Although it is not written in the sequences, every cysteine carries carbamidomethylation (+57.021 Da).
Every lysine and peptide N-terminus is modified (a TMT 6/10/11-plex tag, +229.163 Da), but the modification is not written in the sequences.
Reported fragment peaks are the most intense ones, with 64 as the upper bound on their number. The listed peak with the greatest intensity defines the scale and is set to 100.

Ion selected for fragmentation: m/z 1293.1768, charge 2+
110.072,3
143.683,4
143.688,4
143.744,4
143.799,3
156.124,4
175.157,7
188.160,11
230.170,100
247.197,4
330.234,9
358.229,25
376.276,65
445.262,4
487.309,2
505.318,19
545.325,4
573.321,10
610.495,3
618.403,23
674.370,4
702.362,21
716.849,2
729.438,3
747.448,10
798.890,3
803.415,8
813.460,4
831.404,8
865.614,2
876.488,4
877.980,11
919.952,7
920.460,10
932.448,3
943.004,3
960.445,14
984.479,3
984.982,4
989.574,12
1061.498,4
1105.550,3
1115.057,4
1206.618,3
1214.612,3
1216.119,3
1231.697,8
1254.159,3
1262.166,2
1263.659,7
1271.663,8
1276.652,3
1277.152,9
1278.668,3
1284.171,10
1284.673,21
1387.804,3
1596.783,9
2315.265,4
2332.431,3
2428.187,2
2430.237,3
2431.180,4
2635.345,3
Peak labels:
* 230.170 = intact tag
* 376.276 = y1
* 358.229 = b1
* 618.403 = y3
* 1284.673 = parent-NH3++
* 702.362 = b4
* 505.318 = y2
* 960.445 = b6
* 989.574 = y6
* 877.980 = y12++
* 1284.171 = parent-H2O++
* 573.321 = b3
* 747.448 = y4
* 920.460 = b13++ isotope
* 330.234 = a1
* 1596.783 = b11
* 803.415 = a5
* 831.404 = b5
* 1231.697 = y8
* 919.952 = b13++
* 445.262 = b2
* 876.488 = y5
* 813.460 = y11++
* 1061.498 = b7
* 545.325 = a3
* 674.370 = a4
* 984.982 = b14++ isotope
* 729.438 = y4-H2O
* 1105.550 = b16++
* 932.448 = a6
* 984.479 = b14++
* 798.890 = b11++
* 1387.804 = y9
* 110.072 = Imm-H
* 487.309 = y2-H2O
Likeliest peptide: QSQEEETHRLEIEELEK (secure)
Share of listed intensity explained: 79% | Protein: Titin (Ttn, A2ASS6) | Species: Mus musculus | Order not fixed by the main ion series: L10-E11

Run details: The sample was taken from Mus musculus. Conditions of this sample: strain: C57BL/6 background; material: tibialis anterior muscle; health: mixed: healthy and Duchenne muscular dystrophy models; multiplexed genotypes: wild type, mdx, mdx52 (3 mice each); fraction: IEF fraction 39. Digestion of the proteins employed trypsin. For these measurements the instrument was Q Exactive and fragmentation was done by HCD.